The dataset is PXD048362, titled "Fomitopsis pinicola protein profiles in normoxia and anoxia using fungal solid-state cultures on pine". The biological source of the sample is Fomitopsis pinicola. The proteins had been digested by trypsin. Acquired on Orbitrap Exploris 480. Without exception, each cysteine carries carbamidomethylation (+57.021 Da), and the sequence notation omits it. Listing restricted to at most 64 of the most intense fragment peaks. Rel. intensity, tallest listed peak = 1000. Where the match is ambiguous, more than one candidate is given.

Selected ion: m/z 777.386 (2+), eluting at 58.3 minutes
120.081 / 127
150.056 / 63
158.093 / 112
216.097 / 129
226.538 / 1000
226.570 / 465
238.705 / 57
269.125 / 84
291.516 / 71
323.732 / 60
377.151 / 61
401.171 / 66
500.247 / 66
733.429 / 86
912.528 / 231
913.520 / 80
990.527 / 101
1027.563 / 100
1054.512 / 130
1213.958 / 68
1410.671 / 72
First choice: NATNVEQAFLTM[Oxidation]AK [60%]
Neutral mass: 1552.757 Da
Labelled peaks: 1054.51 [y(9)] | 120.08 [Imm-F] | 158.09 [a(2)] | 990.53 [y(9)-CH4SO] | 733.43 [y(7)-CH4SO] | 269.13 [b(3)-H2O] | 401.17 [b(4)] | 500.25 [b(5)]